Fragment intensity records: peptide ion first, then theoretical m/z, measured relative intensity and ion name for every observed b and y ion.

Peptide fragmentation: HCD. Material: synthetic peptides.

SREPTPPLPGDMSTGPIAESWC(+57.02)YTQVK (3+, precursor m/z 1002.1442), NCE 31
147.113	9	y1+
244.140	1	b2+
246.181	7	y2+
334.672	2	b6++
373.183	4	b3+
374.240	5	y3+
383.198	7	b7++
439.740	2	b8++
475.287	17	y4+
488.267	1	b9++
571.283	41	b5+
574.291	4	b11++
638.351	13	y5+
639.811	1	b12++
668.336	1	b6+
683.327	3	b13++
741.358	12	y12++
762.362	8	b15++
765.389	2	b7+
769.869	4	y13++
798.381	24	y6+
810.888	4	b16++
820.393	1	y14++
867.430	5	b17++
878.473	100	b8+
902.949	7	b18++
967.470	4	b19++
984.461	17	y7+
1032.547	4	b10+
1063.980	9	y19++
1071.493	28	y8+
1147.574	16	b11+
1200.535	23	y9+
1217.574	5	y22++
1271.573	30	y10+
1278.615	5	b12+
1365.647	7	b13+
1384.657	2	y11+
1466.694	6	b14+
1481.709	15	y12+
1523.716	10	b15+
1538.731	7	y13+

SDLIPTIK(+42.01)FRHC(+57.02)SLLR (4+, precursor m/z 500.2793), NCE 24
203.066	6	b2+
316.150	13	b3+
429.234	2	b4+
491.610	1	y11+++
523.961	100	y12+++
544.793	2	y8++
561.656	12	y13+++
629.846	5	y9++
686.388	6	y10++
736.911	7	y11++
785.438	20	y12++

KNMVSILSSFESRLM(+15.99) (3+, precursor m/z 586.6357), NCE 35
166.053	35	y1+
243.145	6	b2+
279.137	17	y2+
337.189	2	b6++
374.186	6	b3+
393.731	7	b7++
399.694	17	y6++
435.238	13	y3+
437.247	6	b8++
443.210	5	y7++
473.254	12	b4+
522.270	83	y4+
543.268	7	y9++
560.286	34	b5+
651.313	98	y5+
673.370	100	b6+
740.385	5	b13++
786.454	17	b7+
798.381	35	y6+
873.486	4	b8+
885.413	23	y7+
960.518	5	b9+
972.445	33	y8+
1085.530	2	y9+

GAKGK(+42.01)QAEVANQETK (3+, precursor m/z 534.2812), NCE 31
129.066	7	b2+
147.113	9	y1+
242.648	1	b5++
248.160	12	y2+
257.161	2	b3+
306.677	11	b6++
342.195	10	b7++
345.674	2	y6++
377.203	9	y3+
395.209	4	y7++
406.717	14	b8++
456.251	6	b9++
484.288	21	b5+
505.262	10	y4+
612.346	22	b6+
619.305	38	y5+
683.383	19	b7+
690.342	100	y6+
727.865	4	b14++
736.889	5	y13++
789.410	68	y7+
812.426	36	b8+
911.495	6	b9+
918.453	28	y8+
989.490	13	y9+

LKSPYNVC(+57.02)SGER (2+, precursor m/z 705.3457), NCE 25
175.119	6	y1+
242.186	64	b2+
329.218	39	b3+
361.183	2	y3+
448.215	3	y4+
492.714	2	y8++
541.240	27	y9++
584.756	63	y10++
608.246	14	y5+
648.804	23	y11++
707.314	9	y6+
802.446	2	b7+
821.357	11	y7+
962.476	2	b8+
984.420	7	y8+
1081.473	89	y9+
1168.505	100	y10+
1235.573	2	b11+

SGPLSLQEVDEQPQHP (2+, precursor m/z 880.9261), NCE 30
242.114	74	b3+
253.130	40	y2+
355.198	26	b4+
381.188	66	y3+
442.230	22	b5+
478.241	100	y4+
683.372	16	b7+
735.342	19	y6+
808.899	16	y14++
812.415	14	b8+
850.369	36	y7+
949.437	25	y8+
1078.480	35	y9+
1206.539	34	y10+
1319.623	24	y11+
1406.655	27	y12+

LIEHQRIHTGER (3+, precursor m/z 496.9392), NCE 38
175.119	32	y1+
227.175	9	b2+
361.183	4	y3+
389.222	5	b6++
434.741	9	y7++
462.231	13	y4+
498.770	28	y8++
567.300	64	y9++
599.290	13	y5+
631.821	100	y10++
688.363	38	y11++
712.374	14	y6+

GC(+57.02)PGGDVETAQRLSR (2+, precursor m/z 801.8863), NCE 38
175.119	34	y1+
218.059	23	b2+
262.151	14	y2+
375.235	11	y3+
416.243	19	y7++
480.765	6	y8++
530.299	89	y9++
587.812	4	y10++
616.323	6	y11++
644.834	3	y12++
693.360	100	y13++
773.376	6	y14++
831.480	7	y7+
960.522	4	y8+
1059.591	3	y9+
1288.660	4	y12+
1385.713	7	y13+
1428.654	4	b14+

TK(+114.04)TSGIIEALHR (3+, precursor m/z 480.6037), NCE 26
175.119	13	y1+
248.653	12	y4++
312.178	16	y2+
313.174	16	y5++
344.193	10	b2+
351.693	5	b6++
369.716	23	y6++
408.235	4	b7++
425.262	23	y3+
426.259	6	y7++
445.241	4	b3+
472.756	11	b8++
496.299	59	y4+
498.285	8	y9++
548.809	37	y10++
589.294	26	b5+
625.342	96	y5+
702.378	100	b6+
738.426	27	y6+
815.462	15	b7+
944.505	5	b8+
1015.542	4	b9+

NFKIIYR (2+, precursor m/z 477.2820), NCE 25
175.119	7	y1+
262.119	24	b2+
338.182	9	y2+
346.726	34	y5++
390.214	7	b3+
420.261	35	y6++
451.266	46	y3+
503.298	14	b4+
564.350	100	y4+
616.382	2	b5+
692.445	99	y5+
839.514	7	y6+

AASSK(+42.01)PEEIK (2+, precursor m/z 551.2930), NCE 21
143.081	18	b2+
147.113	6	y1+
230.114	9	b3+
260.197	7	y2+
317.146	2	b4+
389.239	2	y3+
393.224	4	y6++
436.740	8	y7++
480.256	100	y8++
487.251	18	b5+
515.774	12	y9++
518.282	1	y4+
615.335	65	y5+
785.440	12	y6+
842.389	3	b8+
872.472	15	y7+
955.473	3	b9+
959.504	29	y8+

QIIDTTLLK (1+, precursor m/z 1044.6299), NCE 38
147.113	29	y1+
242.150	100	b2+
260.197	44	y2+
355.234	28	b3+
373.281	21	y3+
470.261	19	b4+
474.329	18	y4+
571.309	6	b5+
575.376	17	y5+
672.356	8	b6+
690.403	9	y6+
803.487	7	y7+

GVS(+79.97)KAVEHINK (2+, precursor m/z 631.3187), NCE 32
147.113	45	y1+
157.097	8	b2+
261.156	100	y2+
374.240	35	y3+
469.775	15	y8++
511.299	44	y4+
558.266	10	b10++
622.296	13	b6+
640.341	37	y5+
739.410	44	y6+
810.447	94	y7+
938.542	22	y8+

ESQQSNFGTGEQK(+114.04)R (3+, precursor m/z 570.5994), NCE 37
175.119	26	y1+
217.082	2	b2+
273.161	1	y3++
337.683	6	y4++
345.140	3	b3+
366.193	7	y5++
416.717	8	y6++
417.257	20	y2+
445.228	5	y7++
473.199	4	b4+
518.762	8	y8++
545.315	48	y3+
560.231	1	b5+
575.784	1	y9++
674.358	36	y4+
731.379	100	y5+
832.427	56	y6+
889.449	95	y7+
1036.517	20	y8+
1150.560	7	y9+
1237.592	6	y10+